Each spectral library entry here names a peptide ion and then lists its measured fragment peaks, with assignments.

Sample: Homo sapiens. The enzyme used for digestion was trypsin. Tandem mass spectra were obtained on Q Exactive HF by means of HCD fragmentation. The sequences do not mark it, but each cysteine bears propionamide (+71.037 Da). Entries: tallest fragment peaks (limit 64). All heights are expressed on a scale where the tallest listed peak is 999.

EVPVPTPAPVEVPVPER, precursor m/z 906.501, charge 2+
129.10	68	?
136.07	25	?
141.10	25	int(PA-CO)
166.06	39	?
169.10	55	int(PA)
169.13	372	int(VP-CO)
171.11	100	int(PT-CO)
175.12	31	y1
181.10	37	int(PT-H2O)
183.11	24	?
197.13	263	int(VP)
199.11	150	int(PT)
201.12	103	a2
211.11	33	b2-H2O
215.14	21	?
229.12	136	b2
234.12	35	?
251.15	163	?
278.15	34	?
303.39	36	?
308.16	88	b3-H2O
326.17	214	b3
339.20	27	?
365.22	34	int(PAPV)
367.20	111	int(PTPA)
379.24	52	?
395.23	83	int(PVPT)
397.24	38	a4
398.22	203	?
401.21	78	y3
425.24	83	b4
511.29	227	y9++
593.33	44	int(PAPVEV)
595.33	294	y11++
597.34	230	y5
598.33	48	?
645.85	37	y12++
646.36	40	y12++ isotope
672.87	21	?
685.38	66	y13-H2O++
685.87	38	y13-NH3++
694.38	261	y13++
696.40	104	y6
791.43	42	b8
792.44	67	y15++
799.47	52	?
825.44	93	y7
848.44	21	?
870.50	36	?
889.44	26	?
924.52	32	y8
1014.54	21	?
1021.57	384	y9
1092.61	53	y10
1134.61	31	?
1189.66	601	y11
1213.65	23	?
1290.71	69	y12
1369.74	32	y13-H2O
1387.76	999	y13
1415.79	138	?
1486.83	28	y14
1562.85	44	?
1583.89	67	y15
Reliability: 0.99

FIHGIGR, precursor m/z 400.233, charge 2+
60.05	20	?
69.07	36	?
70.07	234	?
72.08	119	?
74.06	41	?
84.04	47	?
84.08	293	?
86.10	999	L/I immonium
101.07	22	?
102.06	30	?
110.07	398	H immonium
112.09	28	R-NH3 immonium
115.09	22	?
120.08	261	F immonium
127.09	26	?
129.10	632	?
130.09	105	?
136.08	160	?
141.07	30	?
143.12	27	?
147.11	138	?
158.09	28	y1-NH3
169.13	41	?
175.12	131	y1
195.09	34	int(HG)
197.13	34	?
201.12	28	?
207.11	99	?
215.11	23	y2-NH3
218.15	85	?
226.12	35	?
229.12	42	?
232.14	20	y2
233.16	211	a2
242.19	22	?
251.15	29	int(IH)
270.16	728	y5++
326.70	58	y6++
331.23	40	?
335.71	58	?
342.20	59	?
343.20	95	?
344.22	74	?
345.22	33	y3
357.21	27	?
369.68	21	?
380.21	29	b3-H2O
382.71	23	?
383.21	25	?
384.69	20	?
398.22	61	b3
402.25	405	y4
444.32	42	?
451.27	25	?
470.30	32	?
522.28	27	y5-NH3
539.31	353	y5
541.33	32	?
559.34	266	?
565.31	83	?
602.37	21	?
652.38	24	?
685.39	39	?
687.44	191	?
Reliability: 0.99

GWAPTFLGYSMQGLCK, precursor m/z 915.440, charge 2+
129.10	194	y1-H2O
130.07	90	?
130.09	55	y1-NH3
133.08	151	?
136.08	59	Y immonium
147.11	86	y1
159.09	49	W immonium
171.11	102	int(LG)
175.12	62	?
181.10	75	int(PT-H2O)
187.14	40	?
198.09	98	?
199.11	134	int(PT)
212.10	53	?
216.11	73	a2
233.17	49	?
243.13	60	?
244.11	388	b2
315.15	85	b3
315.20	212	?
318.18	41	int(FLG)
321.16	246	y2
328.17	129	int(PTF-H2O)
346.18	169	int(PTF)
389.22	54	?
414.27	53	?
417.21	39	int(APTF)
431.27	70	?
459.26	79	int(PTFL)
491.27	185	y4
551.26	63	?
602.30	64	y5-NH3
619.32	83	y5
660.31	40	b6
664.34	66	?
679.35	50	int(PTFLGY)
750.37	143	y6
758.37	158	y13++
779.37	130	?
793.38	51	?
794.75	52	?
837.40	314	y7
860.43	44	?
878.43	194	?
913.50	40	?
932.47	41	?
935.47	42	?
991.51	91	?
1000.45	191	y8
1001.47	78	?
1021.50	40	?
1040.47	42	?
1045.57	42	?
1057.48	999	y9
1069.53	50	?
1107.58	71	?
1120.57	63	?
1170.57	437	y10
1201.68	87	?
1298.64	65	?
1317.64	285	y11
1418.68	153	y12
1515.74	358	y13
1586.77	46	y14
Reliability: 0.99